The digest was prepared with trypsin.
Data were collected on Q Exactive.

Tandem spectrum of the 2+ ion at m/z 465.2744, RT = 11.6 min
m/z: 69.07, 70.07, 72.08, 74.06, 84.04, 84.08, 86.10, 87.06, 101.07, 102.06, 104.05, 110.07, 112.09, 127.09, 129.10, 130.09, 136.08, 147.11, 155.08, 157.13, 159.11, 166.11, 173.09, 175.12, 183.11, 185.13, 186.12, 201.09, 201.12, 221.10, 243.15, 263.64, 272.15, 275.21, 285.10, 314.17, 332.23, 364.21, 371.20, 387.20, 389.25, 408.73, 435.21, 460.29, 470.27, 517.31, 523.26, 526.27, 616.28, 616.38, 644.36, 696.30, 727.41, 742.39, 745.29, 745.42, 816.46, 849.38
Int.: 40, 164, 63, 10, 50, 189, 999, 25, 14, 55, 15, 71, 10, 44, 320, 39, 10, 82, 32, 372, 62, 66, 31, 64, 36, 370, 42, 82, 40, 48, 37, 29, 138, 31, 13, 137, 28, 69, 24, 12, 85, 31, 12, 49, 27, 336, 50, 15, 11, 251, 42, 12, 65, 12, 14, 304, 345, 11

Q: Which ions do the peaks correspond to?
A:
147.11 → y1+ +K
275.21 → y2+ +K
332.23 → y3+ +G
389.25 → y4+ +G
460.29 → y5+ +A
517.31 → y6+ +G
616.38 → y7+ +V
745.42 → y8+ +E
816.46 → y9+ +A
408.73 → y9++
185.13 → b2+ +IA
314.17 → b3+ +E
129.10 → y1-H2O+
130.09 → y1-NH3+
727.41 → y8-H2O+
364.21 → y8-H2O++
157.13 → a2+
173.09 → internal AE-CO
186.12 → internal GK
201.09 → internal AE
243.15 → internal GGK
72.08 → imm V
84.04 → imm E-H2O
84.08 → imm K-NH3
86.10 → imm L/I
102.06 → imm E

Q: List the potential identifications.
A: IAEVGAGGKK - 99%

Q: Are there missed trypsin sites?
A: 1 skipped, after K9.

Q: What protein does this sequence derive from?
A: PURA (MEDL_38951, A0A8S3SWU9), residues 50 to 59.

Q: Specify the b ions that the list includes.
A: b2 and b3.

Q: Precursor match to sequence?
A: m/z calculated: 465.2744. Resulting error: +0.1 ppm.